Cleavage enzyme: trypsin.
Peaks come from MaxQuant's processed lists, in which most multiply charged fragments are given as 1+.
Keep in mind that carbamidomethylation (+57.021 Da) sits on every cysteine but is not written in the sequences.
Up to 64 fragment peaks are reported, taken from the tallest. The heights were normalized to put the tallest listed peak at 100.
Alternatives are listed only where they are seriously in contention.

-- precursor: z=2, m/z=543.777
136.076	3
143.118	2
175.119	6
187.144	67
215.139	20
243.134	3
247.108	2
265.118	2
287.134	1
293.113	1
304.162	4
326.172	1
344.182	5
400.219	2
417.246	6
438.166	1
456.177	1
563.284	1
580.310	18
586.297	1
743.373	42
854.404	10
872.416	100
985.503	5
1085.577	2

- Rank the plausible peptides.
  1. TLEYYLER - 0.99

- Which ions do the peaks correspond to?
  175.119 → y1
304.162 → y2
417.246 → y3
580.310 → y4
743.373 → y5
872.416 → y6
985.503 → y7
215.139 → b2
344.182 → b3
287.134 → y2-NH3
400.219 → y3-NH3
563.284 → y4-NH3
854.404 → y6-H2O
326.172 → b3-H2O
187.144 → a2
243.134 → internal-LE
265.118 → internal-EY-CO
293.113 → internal-EY
438.166 → internal-EYY-H2O
456.177 → internal-EYY
136.076 → immonium Y

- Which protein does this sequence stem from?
  ATP-dependent RNA helicase DHX30-like (LOC113499703, A0A7E5W767, Trichoplusia ni), residues 1016 to 1023.

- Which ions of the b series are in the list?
  b2 and b3.